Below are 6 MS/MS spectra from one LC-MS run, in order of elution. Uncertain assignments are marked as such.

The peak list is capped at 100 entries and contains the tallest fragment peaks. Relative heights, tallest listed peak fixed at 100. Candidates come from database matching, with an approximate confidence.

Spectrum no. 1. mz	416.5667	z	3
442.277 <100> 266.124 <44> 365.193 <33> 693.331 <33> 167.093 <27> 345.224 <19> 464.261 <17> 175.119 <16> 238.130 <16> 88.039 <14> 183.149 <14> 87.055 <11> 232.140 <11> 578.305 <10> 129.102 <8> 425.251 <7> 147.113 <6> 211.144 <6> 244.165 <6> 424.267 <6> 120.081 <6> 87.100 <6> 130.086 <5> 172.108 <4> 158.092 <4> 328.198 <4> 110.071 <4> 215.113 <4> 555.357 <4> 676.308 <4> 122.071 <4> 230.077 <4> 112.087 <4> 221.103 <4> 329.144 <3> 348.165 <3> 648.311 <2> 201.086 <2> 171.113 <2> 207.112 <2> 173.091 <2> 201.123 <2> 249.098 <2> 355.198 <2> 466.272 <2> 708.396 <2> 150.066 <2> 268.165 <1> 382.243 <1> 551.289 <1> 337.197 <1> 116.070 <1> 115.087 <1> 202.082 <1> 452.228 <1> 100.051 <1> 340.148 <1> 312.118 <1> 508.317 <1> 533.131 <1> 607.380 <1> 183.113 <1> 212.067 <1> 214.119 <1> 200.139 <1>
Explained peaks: 442.28 [y4+], 266.12 [b2+], 365.19 [b3+], 693.33 [b6+], 167.09 [a1+], 345.22 [y3+], 464.26 [b4+], 175.12 [y1+], 238.13 [a2+], 88.04 [imm D], 183.15 [LP-CO internal], 87.06 [imm N], 232.14 [y2+], 578.31 [b5+], 425.25 [y4-NH3+], 211.14 [LP internal], 424.27 [y4-H2O+], 158.09 [y1-NH3+], 328.20 [y3-NH3+], 110.07 [imm H], 215.11 [y2-NH3+], 555.36 [y5+], 676.31 [b6-NH3+], 230.08 [ND internal], 112.09 [imm R-NH3], 329.14 [VND internal], 171.11 [AV internal], 268.17 [PLG internal], 337.20 [a3+], 202.08 [ND-CO internal], 214.12 [VN internal]
Top candidate: [Carbamidomethyl]-HAVVNDLPLGR, probability 40%; or H[Carbamidomethyl]AVVNDLPLGR, probability 35%; or another sequence or form, probability 25%

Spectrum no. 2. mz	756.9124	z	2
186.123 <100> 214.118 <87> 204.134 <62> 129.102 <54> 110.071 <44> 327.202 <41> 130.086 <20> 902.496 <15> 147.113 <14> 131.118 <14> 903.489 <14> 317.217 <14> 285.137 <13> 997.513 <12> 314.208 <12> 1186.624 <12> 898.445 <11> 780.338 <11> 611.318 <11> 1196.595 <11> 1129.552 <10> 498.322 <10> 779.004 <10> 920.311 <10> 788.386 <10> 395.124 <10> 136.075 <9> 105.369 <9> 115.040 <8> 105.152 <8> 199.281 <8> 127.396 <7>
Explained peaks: 186.12 [a2+], 214.12 [b2+], 204.13 [y2+], 129.10 [y1-H2O+], 110.07 [imm H], 327.20 [b3+], 130.09 [y1-NH3+], 902.50 [y9+], 147.11 [y1+], 903.49 [y9+ isotope], 317.22 [y3+], 285.14 [FH internal], 997.51 [b9+], 1186.62 [y11+], 898.45 [b8+], 1196.60 [b11+]
Top candidate: [Carbamidomethyl]-GVLFHTDAVQAIGK, probability 70%; or another sequence or form, probability 30%

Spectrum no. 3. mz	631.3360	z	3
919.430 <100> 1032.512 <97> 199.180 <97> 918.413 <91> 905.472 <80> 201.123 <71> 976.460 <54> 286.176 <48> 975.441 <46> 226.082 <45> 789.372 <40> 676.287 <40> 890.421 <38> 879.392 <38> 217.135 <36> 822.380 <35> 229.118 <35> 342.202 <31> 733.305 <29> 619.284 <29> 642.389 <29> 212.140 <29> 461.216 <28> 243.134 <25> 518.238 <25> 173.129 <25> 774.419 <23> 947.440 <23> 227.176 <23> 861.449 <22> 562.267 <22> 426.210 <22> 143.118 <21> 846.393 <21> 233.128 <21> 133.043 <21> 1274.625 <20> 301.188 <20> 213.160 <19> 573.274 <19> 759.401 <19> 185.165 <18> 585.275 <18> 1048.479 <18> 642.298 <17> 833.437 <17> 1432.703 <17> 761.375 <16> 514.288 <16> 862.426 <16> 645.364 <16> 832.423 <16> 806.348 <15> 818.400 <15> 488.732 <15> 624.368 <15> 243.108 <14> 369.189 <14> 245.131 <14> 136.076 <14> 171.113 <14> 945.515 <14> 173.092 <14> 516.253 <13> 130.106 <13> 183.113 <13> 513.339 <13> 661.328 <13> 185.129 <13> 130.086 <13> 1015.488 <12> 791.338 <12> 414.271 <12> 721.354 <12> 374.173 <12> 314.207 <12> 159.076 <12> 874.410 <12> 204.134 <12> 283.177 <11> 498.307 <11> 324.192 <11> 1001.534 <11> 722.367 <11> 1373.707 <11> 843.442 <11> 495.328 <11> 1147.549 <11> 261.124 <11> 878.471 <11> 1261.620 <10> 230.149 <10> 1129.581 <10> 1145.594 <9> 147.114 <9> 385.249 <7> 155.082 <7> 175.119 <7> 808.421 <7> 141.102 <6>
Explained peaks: 1032.51 [b9+], 199.18 [a2+], 342.20 [b3+], 774.42 [b6+], 227.18 [b2+], 861.45 [b7+], 1274.63 [b11+], 645.36 [b5+], 130.09 [y1-NH3+], 1015.49 [b9-NH3+], 314.21 [a3+], 498.31 [b4+], 324.19 [b3-H2O+], 1373.71 [b12+], 843.44 [b7-H2O+], 1145.59 [b10+], 147.11 [y1+]
Top candidate: IIDRFESNGLEVIAM[Carbamidomethyl]K, probability 60%; or IIDRFESNGLE[Carbamidomethyl]VIAMK, probability 10%; or another sequence or form, probability 30%

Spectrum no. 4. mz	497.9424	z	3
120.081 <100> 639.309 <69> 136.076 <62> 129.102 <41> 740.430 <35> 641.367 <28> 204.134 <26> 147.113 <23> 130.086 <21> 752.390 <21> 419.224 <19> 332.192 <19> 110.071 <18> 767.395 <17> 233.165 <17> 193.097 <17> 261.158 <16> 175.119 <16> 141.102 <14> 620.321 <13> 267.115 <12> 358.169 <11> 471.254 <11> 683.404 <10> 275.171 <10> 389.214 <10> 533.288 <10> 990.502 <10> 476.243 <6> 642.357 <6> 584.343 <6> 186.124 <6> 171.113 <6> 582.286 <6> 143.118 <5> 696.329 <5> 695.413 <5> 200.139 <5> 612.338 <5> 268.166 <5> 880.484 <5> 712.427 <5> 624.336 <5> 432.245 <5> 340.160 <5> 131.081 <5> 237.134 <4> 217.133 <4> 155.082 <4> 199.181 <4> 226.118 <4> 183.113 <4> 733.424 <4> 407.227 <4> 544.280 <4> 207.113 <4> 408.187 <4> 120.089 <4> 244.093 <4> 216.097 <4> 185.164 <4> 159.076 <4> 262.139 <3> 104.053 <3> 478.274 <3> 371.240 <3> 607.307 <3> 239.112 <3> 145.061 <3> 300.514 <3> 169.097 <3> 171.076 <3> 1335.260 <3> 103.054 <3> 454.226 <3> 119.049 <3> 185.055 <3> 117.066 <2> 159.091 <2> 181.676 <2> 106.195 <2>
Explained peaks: 639.31 [y7+], 136.08 [imm Y], 129.10 [y1-H2O+], 740.43 [b7+], 641.37 [b6+], 204.13 [y2+], 147.11 [y1+], 130.09 [y1-NH3+], 752.39 [y8+], 419.22 [y5+], 332.19 [y4+], 358.17 [b3+], 471.25 [b4+], 275.17 [y3+], 584.34 [b5+], 186.12 [b1+], 171.11 [LG internal], 582.29 [y6+], 143.12 [LG-CO internal], 712.43 [a7+], 624.34 [b6-NH3+], 340.16 [b3-H2O+], 226.12 [b2-NH3+], 216.10 [SGA internal], 145.06 [SG internal], 171.08 [b3-NH3++], 454.23 [b4-NH3+], 117.07 [SG-CO internal]
Top candidate: [Carbamidomethyl]-KGDILGVIGYSGAGK, probability 65%; or another sequence or form, probability 35%

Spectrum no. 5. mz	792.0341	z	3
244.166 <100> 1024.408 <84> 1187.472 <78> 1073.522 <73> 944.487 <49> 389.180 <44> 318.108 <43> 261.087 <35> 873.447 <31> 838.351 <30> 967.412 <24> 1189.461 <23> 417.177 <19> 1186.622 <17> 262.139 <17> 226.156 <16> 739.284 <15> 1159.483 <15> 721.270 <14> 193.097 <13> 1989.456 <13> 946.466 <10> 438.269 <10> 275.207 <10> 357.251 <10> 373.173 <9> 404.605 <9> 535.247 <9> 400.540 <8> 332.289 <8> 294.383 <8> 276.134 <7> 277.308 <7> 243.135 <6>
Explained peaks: 1024.41 [b9+], 1187.47 [b10+], 1073.52 [y9+], 944.49 [y8+], 318.11 [b5-NH3++], 873.45 [y7+], 838.35 [b7+], 967.41 [b8+], 417.18 [b3-H2O+], 1186.62 [y10+], 739.28 [b6+], 1159.48 [a10+], 721.27 [b6-H2O+], 438.27 [y3+], 275.21 [y2+], 373.17 [GSVE internal], 243.14 [IE internal]
Top candidate: RYDC[Carbamidomethyl]GSVEGYIEASNAYYKK with an M+1 precursor, probability 99%
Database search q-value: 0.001

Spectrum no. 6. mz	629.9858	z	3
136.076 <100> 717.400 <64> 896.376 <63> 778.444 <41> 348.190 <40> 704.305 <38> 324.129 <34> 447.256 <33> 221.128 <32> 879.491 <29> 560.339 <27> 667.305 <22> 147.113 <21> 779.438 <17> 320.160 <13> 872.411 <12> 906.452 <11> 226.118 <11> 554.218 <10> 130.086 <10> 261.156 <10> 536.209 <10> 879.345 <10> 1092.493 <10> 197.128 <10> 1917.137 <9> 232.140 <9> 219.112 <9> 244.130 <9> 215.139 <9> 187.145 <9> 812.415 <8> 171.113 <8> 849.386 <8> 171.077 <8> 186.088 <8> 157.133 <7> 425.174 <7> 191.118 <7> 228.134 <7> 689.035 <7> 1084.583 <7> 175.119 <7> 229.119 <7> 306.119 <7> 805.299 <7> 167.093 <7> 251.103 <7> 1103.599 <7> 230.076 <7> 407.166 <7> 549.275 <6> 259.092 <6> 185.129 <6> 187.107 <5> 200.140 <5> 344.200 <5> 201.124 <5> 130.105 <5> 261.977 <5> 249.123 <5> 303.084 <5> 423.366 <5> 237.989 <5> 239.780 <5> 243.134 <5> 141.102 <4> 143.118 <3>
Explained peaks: 896.38 [b7+], 778.44 [y7+], 348.19 [y3+], 324.13 [b2+], 447.26 [y4+], 221.13 [TF-CO internal], 879.49 [y8+], 560.34 [y5+], 667.31 [b5+], 147.11 [y1+], 779.44 [y7+ isotope], 320.16 [TFA internal], 554.22 [b4+], 130.09 [y1-NH3+], 261.16 [y2+], 536.21 [b4-H2O+], 879.35 [b7-NH3+], 1092.49 [b9-H2O+], 197.13 [LT-H2O internal], 219.11 [FA internal], 244.13 [y2-NH3+], 215.14 [LT internal], 187.15 [LT-CO internal], 157.13 [AI-CO internal], 425.17 [b3+], 191.12 [FA-CO internal], 228.13 [IN internal], 229.12 [DL internal], 306.12 [b2-H2O+], 230.08 [ND internal], 407.17 [b3-H2O+], 185.13 [AI internal], 187.11 [VS internal], 200.14 [IN-CO internal], 201.12 [DL-CO internal], 249.12 [TF internal], 243.13 [EI internal]
Top candidate: [Carbamidomethyl]-EHTEINDLTFAIVSNK, probability 50%; or EH[Carbamidomethyl]TEINDLTFAIVSNK, probability 20%; or E[Carbamidomethyl]HTEINDLTFAIVSNK, probability 5%; or another sequence or form, probability 25%

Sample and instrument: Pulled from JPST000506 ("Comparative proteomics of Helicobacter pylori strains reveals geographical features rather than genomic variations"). The study profiles the whole proteomes of 7 Helicobacter pylori strains by LC-MS/MS. It searches the data against a non-redundant tryptic peptide database built from 52 sequenced H. pylori genomes, so that strains without a sequenced genome can also be analysed. Strains are clustered by proteome profile and compared with genome-based clustering, and phosphorylation sites are identified. Proteins were digested with trypsin.